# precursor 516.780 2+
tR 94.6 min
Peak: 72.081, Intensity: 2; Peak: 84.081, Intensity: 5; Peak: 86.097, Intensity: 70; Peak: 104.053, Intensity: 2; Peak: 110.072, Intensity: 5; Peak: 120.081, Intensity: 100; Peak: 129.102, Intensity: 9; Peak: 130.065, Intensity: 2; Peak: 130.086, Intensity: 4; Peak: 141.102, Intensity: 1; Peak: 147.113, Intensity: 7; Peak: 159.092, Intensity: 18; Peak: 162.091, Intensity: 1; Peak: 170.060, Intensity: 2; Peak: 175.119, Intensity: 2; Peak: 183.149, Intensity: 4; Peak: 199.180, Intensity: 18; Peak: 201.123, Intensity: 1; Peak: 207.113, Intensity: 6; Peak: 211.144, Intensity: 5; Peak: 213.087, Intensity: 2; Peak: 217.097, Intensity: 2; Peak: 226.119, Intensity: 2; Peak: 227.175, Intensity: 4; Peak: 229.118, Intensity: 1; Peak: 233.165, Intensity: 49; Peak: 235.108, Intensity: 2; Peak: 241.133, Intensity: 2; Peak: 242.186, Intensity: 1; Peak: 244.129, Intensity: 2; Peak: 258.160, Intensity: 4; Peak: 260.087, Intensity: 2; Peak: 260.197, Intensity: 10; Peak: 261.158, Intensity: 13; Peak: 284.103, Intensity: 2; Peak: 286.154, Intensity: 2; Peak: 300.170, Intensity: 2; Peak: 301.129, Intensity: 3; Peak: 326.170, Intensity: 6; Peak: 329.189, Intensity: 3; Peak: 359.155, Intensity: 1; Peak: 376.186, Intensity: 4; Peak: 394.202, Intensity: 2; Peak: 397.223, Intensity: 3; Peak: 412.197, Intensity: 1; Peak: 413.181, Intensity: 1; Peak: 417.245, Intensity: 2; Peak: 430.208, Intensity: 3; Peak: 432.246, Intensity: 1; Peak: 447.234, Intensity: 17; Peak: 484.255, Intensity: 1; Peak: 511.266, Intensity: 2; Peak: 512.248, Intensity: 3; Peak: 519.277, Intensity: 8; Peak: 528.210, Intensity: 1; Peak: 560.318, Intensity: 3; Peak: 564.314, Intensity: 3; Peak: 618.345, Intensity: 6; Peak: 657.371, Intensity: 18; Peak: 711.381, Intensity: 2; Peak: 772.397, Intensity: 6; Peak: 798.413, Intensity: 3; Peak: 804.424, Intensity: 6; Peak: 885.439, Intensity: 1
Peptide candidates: {"FLDPIWNK": "99%"}
Modified residues: none
Formula: C51H73N11O12
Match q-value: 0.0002
Observed mass: 1031.545 Da
Order not shown by the fragments: F1-L2
Fragment matches:
84.081	Imm-K-NH3
86.097	Imm-L/I
120.081	Imm-F
129.102	y1-H2O
130.086	y1-NH3
147.113	y1
159.092	Imm-W
183.149	internal-PI-CO
201.123	internal-LD-CO
211.144	internal-PI
213.087	internal-DP
229.118	internal-LD
233.165	a2
244.129	y2-NH3
261.158	b2
300.170	internal-IW
301.129	internal-WN
326.170	internal-LDP
329.189	y5²⁺
376.186	b3
397.223	internal-PIW
430.208	y3-NH3
447.234	y3
511.266	internal-PIWN
512.248	internal-DPIW
560.318	y4
657.371	y5
772.397	b6

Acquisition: Species of origin: Dicentrarchus labrax. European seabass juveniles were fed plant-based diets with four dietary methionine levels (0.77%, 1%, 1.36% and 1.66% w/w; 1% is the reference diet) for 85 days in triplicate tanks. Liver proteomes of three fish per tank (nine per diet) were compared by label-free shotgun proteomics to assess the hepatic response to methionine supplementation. Sample details: material: liver; time: 85 days of feeding. For digestion, trypsin was used. The spectra were recorded on Q Exactive.